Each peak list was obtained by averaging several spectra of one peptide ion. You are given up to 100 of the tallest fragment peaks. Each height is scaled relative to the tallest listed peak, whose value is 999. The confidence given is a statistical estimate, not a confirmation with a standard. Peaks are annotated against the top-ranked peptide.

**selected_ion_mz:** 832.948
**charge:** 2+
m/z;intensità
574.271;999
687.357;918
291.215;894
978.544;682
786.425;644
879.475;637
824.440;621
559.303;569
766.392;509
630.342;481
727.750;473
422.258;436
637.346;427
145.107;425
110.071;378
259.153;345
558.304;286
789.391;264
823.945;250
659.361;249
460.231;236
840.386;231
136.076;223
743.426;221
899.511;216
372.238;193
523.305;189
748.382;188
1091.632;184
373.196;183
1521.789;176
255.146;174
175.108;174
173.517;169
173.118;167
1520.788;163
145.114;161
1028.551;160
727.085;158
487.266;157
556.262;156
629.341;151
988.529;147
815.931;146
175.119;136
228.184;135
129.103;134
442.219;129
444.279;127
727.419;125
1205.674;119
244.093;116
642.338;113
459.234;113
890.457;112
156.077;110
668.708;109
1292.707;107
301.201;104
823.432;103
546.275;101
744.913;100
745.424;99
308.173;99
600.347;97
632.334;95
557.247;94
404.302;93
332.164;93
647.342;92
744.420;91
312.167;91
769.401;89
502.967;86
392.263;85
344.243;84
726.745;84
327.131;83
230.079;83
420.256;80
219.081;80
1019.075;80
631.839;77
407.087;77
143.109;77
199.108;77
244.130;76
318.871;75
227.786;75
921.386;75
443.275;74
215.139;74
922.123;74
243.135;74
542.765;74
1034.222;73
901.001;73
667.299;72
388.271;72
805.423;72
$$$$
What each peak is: 291.22 is y1, 422.26 is y2, 523.31 is y3, 637.35 is y4, 766.39 is y5, 879.48 is y6, 978.54 is y7, 1091.63 is y8, 1205.67 is y9, 1292.71 is y10, 259.15 is b1, 373.20 is b2, 460.23 is b3, 574.27 is b4, 687.36 is b5, 786.43 is b6, 899.51 is b7, 1028.55 is b8, 748.38 is y5-H2O, 442.22 is b3-H2O, 556.26 is b4-H2O, 557.25 is b4-NH3, 769.40 is b6-NH3, 546.28 is a4, 659.36 is a5, 823.95 is parent-H2O(2+), 824.44 is parent-NH3(2+), 215.14 is internal IE-CO, 243.14 is internal IE, 244.09 is internal EN, 145.11 is intact tag
Sequence: (+144.10)-NNSNIVIENTMK(+144.10)
Confidence: 99%
Not ruled out: none close
Elemental formula: C64[13C]6H121N19[15N]2O23S
Share of listed intensity explained: 52%
Bond coverage: 11 of 11
Residues the ladder does not order: none

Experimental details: The sample was taken from Plasmodium falciparum. MS2 fragmentation method: HCD.